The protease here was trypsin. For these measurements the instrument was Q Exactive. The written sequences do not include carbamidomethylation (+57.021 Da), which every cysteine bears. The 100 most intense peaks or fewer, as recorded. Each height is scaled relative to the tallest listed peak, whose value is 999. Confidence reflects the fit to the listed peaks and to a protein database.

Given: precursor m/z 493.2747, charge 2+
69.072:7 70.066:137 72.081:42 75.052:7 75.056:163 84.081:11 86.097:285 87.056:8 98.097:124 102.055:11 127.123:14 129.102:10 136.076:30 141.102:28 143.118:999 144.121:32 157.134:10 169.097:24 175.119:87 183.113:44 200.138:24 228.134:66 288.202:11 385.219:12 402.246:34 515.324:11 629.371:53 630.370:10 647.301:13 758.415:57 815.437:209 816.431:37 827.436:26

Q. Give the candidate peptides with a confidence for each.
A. INENLVQR 99%

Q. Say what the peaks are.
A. 175.12 [y1] | 402.25 [y3] | 629.37 [y5] | 758.42 [y6] | 228.13 [b2] | 385.22 [y3-17] | 200.14 [a2] | 72.08 [immonium V] | 86.10 [immonium L/I] | 87.06 [immonium N] | 102.06 [immonium E] | 630.37 [y5 iso1]